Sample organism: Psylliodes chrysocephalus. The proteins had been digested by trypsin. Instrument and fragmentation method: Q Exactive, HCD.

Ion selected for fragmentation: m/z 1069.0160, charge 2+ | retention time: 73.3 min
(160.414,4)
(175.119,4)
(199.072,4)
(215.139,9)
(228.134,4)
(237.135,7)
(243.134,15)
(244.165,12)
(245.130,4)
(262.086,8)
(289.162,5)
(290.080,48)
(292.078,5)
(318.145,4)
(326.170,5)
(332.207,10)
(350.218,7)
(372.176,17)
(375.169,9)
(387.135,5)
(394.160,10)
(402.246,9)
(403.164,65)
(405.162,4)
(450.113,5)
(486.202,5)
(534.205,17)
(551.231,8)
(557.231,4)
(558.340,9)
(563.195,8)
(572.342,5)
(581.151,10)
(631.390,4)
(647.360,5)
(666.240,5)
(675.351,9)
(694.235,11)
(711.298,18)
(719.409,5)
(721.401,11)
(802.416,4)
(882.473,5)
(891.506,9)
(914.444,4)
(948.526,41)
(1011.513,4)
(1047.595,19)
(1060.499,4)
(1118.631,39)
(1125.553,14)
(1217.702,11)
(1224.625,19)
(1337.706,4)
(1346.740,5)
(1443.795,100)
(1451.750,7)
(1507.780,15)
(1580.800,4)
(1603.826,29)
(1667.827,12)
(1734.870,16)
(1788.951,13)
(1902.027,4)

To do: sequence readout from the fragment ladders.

From precursor m/z 1069.0160 and charge 2+, the neutral mass comes to 2136.017 Da.

Starting from water plus a proton (19.018), the y series reads from the C-terminus:
y1 175.119: +156.101 = R
y2 289.162: +114.043 = N
y3 402.246: +113.084 = L/I
y? 558.340: +156.094 = possibly R, or G + V (order not shown)
y? 721.401: +163.061 = Y
y? 891.506: +170.105 = possibly A + V, or G + L/I (order not shown)
y? 948.526: +57.020 = G
y? 1047.595: +99.069 = V
y? 1118.631: +71.036 = A
y? 1217.702: +99.071 = V
y? 1346.740: +129.038 = E
y? 1443.795: +97.055 = P
y? 1603.826: +160.031 = C(+57.02)
y? 1734.870: +131.044 = M
Mass difference, last y ion to MH+: 402.15 = a stretch that the mass alone does not identify

With a proton (1.007) as the starting point, the b ladder from the N-terminus reads:
b2 290.080: +289.073 = possibly C(+57.02) + E (order not shown)
b3 403.164: +113.084 = L/I
b4 534.205: +131.041 = M
b5 694.235: +160.030 = C(+57.02)

The steps fix [289.073 Da]LMC[Carbamidomethyl]PEVAVG[170.105 Da]Y[156.094 Da]LNR, where a mass stands for residues that they leave open. L is written for L/I.

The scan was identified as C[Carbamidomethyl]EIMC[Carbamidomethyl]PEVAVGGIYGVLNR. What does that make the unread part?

289.073 Da is C[Carbamidomethyl]E, whose residues add up to 289.073.
170.105 Da is GI, whose residues add up to 170.106.
156.094 Da is GV, whose residues add up to 156.090.
Total: 2136.017 Da calculated, 2136.017 Da from the precursor.

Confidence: very high, 99%
Peak identities: 175.119 (y1); 215.139 (internal EI-CO); 228.134 (internal LN); 243.134 (internal EI); 245.130 (internal IM); 262.086 (a2); 289.162 (y2); 290.080 (b2); 292.078 (internal MC[Carbamidomethyl]); 326.170 (internal PEV); 375.169 (a3); 387.135 (internal C[Carbamidomethyl]PE); 402.246 (y3); 403.164 (b3); 405.162 (internal IMC[Carbamidomethyl]); 486.202 (internal C[Carbamidomethyl]PEV); 534.205 (b4); 558.340 (y5); 666.240 (a5); 694.235 (b5); 721.401 (y6); 802.416 (y15++); 891.506 (y8); 948.526 (y9); 1047.595 (y10); 1060.499 (p-NH3++); 1118.631 (y11); 1217.702 (y12); 1346.740 (y13); 1443.795 (y14); 1603.826 (y15); 1734.870 (y16)